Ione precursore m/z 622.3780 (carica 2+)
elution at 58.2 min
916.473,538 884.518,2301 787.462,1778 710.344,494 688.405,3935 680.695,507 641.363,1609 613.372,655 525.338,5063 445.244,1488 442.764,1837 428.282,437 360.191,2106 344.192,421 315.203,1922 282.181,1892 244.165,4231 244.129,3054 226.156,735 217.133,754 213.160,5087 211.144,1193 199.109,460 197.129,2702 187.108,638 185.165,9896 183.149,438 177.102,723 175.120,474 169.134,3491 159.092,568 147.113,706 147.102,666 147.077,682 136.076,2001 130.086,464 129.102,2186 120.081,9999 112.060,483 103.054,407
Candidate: VIFPVYPLAPK
ID confidence: firm
Modifications: none; Cleavages seen: 9 of 10; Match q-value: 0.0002; From protein: Esterase (copY, S6A985); Observed mass: 1242.741 Da; Order taken from the database: V1-I2
Labelled peaks: 120.081 [F immonium], 129.102 [y1-H2O], 130.086 [y1-NH3], 136.076 [Y immonium], 147.113 [y1], 169.134 [internal PV-CO], 183.149 [internal PL-CO], 185.165 [a2], 197.129 [internal PV], 211.144 [internal PL], 213.160 [b2], 226.156 [y2-H2O], 244.165 [y2], 282.181 [internal PLA], 315.203 [y3], 360.191 [internal PVY], 428.282 [y4], 442.764 [y8(2+)], 445.244 [internal YPLA], 525.338 [y5], 613.372 [prec-H2O(2+)], 641.363 [internal PVYPLA], 688.405 [y6], 787.462 [y7], 884.518 [y8]

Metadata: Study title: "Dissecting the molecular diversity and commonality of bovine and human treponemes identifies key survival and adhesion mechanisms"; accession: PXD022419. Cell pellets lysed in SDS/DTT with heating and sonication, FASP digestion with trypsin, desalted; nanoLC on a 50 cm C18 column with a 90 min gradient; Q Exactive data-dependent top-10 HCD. Conditions of this sample: organism: Treponema pedis; material: cell pellet. enzyme=trypsin. Mass spectrometer used: Q Exactive.